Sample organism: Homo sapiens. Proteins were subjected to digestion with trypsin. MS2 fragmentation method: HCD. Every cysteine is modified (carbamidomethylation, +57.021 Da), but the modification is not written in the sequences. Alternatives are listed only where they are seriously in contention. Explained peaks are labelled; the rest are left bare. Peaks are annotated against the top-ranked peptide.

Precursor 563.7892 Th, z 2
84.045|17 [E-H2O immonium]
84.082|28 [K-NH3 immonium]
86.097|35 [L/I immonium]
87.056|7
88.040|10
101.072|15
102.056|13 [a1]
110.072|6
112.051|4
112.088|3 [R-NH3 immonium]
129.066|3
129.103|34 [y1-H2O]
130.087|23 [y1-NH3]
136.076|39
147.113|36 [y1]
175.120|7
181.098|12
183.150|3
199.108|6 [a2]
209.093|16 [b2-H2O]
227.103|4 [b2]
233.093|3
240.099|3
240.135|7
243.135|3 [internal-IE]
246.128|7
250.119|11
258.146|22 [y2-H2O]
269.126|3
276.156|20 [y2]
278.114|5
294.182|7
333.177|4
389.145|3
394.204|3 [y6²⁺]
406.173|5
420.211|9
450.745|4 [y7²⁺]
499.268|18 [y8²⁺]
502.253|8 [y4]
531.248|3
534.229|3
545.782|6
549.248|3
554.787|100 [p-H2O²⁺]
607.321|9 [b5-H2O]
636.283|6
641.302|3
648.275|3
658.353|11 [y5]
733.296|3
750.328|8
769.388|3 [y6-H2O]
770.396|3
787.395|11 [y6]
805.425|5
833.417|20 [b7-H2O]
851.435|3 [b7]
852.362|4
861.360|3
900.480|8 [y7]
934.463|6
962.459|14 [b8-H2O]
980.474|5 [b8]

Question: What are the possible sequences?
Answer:
1) EPIERPEEK (99%)

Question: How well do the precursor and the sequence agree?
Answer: With a calculated m/z of 563.7906, the error comes to -2.4 ppm.

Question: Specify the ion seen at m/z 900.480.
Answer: The peak at m/z 900.480 is y7: the last 7 residues (IERPEEK), charge 1+.

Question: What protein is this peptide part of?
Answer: Protein PRRC2C (PRRC2C, Q9Y520), residues 958 to 966.